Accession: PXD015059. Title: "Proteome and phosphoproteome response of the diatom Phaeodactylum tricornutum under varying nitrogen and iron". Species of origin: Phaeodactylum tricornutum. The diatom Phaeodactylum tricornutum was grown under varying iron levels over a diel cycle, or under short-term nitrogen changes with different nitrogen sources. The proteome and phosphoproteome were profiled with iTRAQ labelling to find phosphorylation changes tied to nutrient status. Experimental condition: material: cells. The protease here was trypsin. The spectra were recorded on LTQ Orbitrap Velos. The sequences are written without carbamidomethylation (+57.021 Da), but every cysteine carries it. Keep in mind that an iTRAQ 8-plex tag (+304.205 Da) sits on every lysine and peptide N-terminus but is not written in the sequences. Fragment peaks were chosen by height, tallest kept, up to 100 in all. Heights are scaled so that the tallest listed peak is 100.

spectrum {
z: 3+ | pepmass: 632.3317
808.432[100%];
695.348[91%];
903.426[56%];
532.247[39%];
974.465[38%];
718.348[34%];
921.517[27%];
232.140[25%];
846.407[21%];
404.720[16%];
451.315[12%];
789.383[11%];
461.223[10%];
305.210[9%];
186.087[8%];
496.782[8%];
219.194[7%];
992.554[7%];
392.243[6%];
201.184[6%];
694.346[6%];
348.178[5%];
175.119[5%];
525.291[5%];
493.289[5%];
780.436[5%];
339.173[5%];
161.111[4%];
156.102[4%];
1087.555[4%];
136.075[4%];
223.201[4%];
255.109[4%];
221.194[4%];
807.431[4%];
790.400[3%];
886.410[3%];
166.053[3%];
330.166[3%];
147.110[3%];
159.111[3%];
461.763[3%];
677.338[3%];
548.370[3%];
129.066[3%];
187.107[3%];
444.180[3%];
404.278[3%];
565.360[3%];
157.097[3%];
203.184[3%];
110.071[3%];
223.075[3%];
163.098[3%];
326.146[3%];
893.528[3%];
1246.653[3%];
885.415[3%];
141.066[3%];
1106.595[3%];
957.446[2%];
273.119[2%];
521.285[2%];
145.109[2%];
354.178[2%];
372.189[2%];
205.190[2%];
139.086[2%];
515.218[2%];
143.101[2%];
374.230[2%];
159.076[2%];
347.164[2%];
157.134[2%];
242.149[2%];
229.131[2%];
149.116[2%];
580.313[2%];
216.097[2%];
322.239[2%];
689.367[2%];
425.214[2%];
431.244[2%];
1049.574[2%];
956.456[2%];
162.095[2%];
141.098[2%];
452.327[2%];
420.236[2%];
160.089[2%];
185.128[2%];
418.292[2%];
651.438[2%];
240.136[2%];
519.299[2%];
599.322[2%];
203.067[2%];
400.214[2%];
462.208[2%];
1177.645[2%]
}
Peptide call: STSDLLAGGASVANDGR
Conf.: 0.99
Calculated monoisotopic mass: 1893.9699 Da | Backbone bonds with an ion: 13 of 16 | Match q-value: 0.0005 | Organism: Phaeodactylum tricornutum | Precursor neutral mass: 1893.973 Da | Order not shown by the fragments: S3-D4, S11-V12, A13-N14
Peak assignments:
mz,ion
175.119,y(1)
232.140,y(2)
347.164,y(3)
532.247,y(5)
718.348,y(7)
789.383,y(8)
846.407,y(9)
903.426,y(10)
974.465,y(11)
1087.555,y(12)
392.243,b(1)
493.289,b(2)
695.348,b(4)
808.432,b(5)
921.517,b(6)
992.554,b(7)
1049.574,b(8)
1106.595,b(9)
1177.645,b(10)
444.180,y(4)-NH3
515.218,y(5)-NH3
885.415,y(10)-H2O
886.410,y(10)-NH3
956.456,y(11)-H2O
957.446,y(11)-NH3
677.338,b(4)-H2O
1246.653,b(11)-H2O
780.436,a(5)
893.528,a(6)
129.066,internal-AG
141.066,internal-AS-H2O
157.134,internal-LA-CO
159.076,internal-AS
159.111,internal-SV-CO
185.128,internal-LA
186.087,internal-AN
187.107,internal-SV
203.067,internal-SD
216.097,internal-GAS
242.149,internal-LAG
273.119,internal-GGAS
372.189,internal-SVAN
305.210,tag ion